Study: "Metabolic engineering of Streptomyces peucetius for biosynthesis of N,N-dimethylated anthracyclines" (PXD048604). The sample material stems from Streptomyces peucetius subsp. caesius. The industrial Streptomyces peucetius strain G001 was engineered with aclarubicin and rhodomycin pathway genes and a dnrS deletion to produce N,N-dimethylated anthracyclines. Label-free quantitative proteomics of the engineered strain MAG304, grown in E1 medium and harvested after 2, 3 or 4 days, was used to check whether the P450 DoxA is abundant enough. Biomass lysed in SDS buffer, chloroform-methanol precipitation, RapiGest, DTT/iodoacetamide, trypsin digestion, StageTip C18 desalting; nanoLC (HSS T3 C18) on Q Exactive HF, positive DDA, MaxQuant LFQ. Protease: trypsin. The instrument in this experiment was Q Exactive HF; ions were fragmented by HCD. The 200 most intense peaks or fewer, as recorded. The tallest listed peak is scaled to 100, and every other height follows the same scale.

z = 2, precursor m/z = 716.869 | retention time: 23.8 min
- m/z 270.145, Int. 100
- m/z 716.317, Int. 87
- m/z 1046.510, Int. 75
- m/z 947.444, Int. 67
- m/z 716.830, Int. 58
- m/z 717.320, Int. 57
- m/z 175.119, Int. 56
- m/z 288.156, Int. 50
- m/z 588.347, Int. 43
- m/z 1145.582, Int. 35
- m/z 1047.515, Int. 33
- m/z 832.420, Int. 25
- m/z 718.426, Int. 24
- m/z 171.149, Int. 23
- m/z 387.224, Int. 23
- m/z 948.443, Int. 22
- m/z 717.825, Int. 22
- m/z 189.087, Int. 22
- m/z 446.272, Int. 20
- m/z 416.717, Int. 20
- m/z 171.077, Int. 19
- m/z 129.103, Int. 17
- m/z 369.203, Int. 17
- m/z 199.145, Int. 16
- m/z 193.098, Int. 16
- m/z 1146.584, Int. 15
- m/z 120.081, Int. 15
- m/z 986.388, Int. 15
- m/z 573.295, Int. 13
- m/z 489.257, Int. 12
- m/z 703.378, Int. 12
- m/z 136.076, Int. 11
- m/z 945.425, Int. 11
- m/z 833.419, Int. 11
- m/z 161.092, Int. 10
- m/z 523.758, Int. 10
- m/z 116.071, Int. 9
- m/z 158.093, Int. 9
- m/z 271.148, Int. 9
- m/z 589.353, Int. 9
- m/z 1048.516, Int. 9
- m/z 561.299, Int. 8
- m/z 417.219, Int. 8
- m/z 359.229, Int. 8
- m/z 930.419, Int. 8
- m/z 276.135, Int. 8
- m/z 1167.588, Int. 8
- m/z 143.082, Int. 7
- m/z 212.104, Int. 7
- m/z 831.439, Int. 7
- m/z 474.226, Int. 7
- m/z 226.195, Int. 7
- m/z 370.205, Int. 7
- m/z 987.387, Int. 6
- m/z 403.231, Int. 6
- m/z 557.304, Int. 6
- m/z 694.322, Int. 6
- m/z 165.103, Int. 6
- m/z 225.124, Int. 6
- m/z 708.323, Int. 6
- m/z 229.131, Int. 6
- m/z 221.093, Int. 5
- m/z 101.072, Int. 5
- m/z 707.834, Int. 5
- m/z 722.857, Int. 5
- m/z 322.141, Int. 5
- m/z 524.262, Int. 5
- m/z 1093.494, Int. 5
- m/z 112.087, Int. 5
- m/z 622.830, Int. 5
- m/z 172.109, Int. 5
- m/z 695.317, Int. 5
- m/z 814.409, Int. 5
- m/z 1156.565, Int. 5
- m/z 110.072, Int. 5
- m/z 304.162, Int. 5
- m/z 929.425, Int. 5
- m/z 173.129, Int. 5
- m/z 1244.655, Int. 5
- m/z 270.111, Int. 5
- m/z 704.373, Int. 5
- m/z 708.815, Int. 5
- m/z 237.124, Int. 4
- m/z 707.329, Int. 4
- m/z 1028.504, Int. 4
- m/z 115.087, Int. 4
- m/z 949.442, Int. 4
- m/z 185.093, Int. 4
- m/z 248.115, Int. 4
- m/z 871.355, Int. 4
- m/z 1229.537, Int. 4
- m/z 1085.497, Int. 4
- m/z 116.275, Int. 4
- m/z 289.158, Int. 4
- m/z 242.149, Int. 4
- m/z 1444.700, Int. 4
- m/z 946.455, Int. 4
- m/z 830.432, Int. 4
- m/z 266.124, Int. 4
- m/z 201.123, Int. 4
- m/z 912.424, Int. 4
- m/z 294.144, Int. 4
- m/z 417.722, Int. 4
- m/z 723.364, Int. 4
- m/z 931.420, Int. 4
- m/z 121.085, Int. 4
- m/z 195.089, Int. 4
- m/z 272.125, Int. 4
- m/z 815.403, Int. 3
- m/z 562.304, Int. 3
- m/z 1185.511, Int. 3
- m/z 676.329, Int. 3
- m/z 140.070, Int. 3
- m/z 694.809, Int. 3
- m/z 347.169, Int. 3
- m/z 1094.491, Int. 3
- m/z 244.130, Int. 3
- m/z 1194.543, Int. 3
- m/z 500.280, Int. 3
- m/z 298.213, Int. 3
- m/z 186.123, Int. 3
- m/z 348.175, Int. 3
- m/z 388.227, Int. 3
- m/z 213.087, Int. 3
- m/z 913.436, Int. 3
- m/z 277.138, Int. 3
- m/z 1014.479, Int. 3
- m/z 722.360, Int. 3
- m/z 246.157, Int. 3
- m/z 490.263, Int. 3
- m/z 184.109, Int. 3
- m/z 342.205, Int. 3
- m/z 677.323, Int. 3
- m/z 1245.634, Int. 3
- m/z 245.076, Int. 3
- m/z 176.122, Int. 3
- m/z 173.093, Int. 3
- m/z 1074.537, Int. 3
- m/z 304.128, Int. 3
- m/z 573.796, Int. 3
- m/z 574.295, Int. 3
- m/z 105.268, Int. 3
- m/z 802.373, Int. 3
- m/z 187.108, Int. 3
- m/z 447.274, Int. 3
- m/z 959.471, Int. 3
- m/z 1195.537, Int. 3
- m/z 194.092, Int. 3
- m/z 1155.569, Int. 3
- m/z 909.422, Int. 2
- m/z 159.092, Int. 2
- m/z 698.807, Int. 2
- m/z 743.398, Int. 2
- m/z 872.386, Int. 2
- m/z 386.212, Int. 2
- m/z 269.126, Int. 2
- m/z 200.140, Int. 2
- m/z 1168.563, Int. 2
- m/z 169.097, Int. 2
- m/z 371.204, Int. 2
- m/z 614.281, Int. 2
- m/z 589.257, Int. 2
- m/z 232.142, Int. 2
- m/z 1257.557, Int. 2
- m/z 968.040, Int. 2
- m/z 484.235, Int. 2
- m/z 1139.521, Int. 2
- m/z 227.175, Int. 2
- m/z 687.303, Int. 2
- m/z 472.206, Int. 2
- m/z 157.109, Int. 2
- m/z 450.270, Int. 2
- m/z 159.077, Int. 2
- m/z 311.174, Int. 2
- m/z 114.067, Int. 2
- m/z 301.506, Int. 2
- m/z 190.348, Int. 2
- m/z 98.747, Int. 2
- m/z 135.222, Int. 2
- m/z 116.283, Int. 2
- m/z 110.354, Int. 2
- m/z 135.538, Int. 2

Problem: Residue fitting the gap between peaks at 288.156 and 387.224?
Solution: The residue matching the gap of 99.068 is valine (V), residue mass 99.068.

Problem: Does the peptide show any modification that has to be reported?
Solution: The answer is no.

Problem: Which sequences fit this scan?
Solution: STVVVDEDGKVER
Estimated confidence: confident

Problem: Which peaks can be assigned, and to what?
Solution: R-NH3 immonium at 112.087, y1-H2O at 157.109, y1-NH3 at 158.093, a2 at 161.092, b2-H2O at 171.077, int(VV-CO) at 171.149, int(TV-CO) at 173.129, y1 at 175.119, y1 isotope at 176.122, int(GK) at 186.123, b2 at 189.087, int(VV) at 199.145, int(TV) at 201.123, int(DE) at 245.076, b3-H2O at 270.145, b3-H2O isotope at 271.148, b3 at 288.156, b3 isotope at 289.158, int(VVV) at 298.213, y2 at 304.162, a4 at 359.229, b4 at 387.224, b4 isotope at 388.227, y3 at 403.231, y7 2+ at 416.717, y7 2+ isotope at 417.219, y7 2+ 2nd isotope at 417.722, y8 2+ at 474.226, y9 2+ at 523.758, y9 2+ isotope at 524.262, y10 2+ at 573.295, y10 2+ isotope at 573.796, y10 2+ 2nd isotope at 574.295, y5 at 588.347, y5 isotope at 589.353, y11 2+ at 622.830, y6 at 703.378, y7-H2O at 814.409, y7 at 832.420, y7 isotope at 833.419, y8-H2O at 929.425, y8-NH3 at 930.419, y8-NH3 isotope at 931.420, y8 at 947.444, y8 isotope at 948.443, y8 2nd isotope at 949.442, y9-H2O at 1028.504, y9 at 1046.510, y9 isotope at 1047.515, y9 2nd isotope at 1048.516, y10 at 1145.582, y10 isotope at 1146.584, y11 at 1244.655
Probably co-isolated: GYTYDRDDVTAR, 2+, precursor 716.33. Ions: b2 at 221.093, y2 at 246.157, b3 at 322.141, y4 at 446.272, y5 at 561.299, y6 at 676.329, b7 at 871.355, b8 at 986.388